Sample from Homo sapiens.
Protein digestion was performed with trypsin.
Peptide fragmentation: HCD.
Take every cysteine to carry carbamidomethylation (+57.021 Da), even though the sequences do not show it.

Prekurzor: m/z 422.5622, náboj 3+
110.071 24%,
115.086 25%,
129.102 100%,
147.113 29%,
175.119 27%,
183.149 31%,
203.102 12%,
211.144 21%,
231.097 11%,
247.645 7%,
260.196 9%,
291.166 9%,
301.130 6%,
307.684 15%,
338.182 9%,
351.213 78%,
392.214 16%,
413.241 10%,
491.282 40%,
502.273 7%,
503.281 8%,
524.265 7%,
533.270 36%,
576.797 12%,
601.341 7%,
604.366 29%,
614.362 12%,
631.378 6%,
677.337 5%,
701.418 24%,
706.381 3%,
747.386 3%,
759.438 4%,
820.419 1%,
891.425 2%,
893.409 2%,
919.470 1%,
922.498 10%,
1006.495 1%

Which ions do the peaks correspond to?
147.11 = y1 +K, 260.20 = y2 +L, 503.28 = y4 +NE, 631.38 = y5 +K, 759.44 = y6 +Q, 922.50 = y7 +Y, 576.80 = y9++ +TE, 129.10 = y1-H2O

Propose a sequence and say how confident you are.
1. LTEYQKNELK: 0.99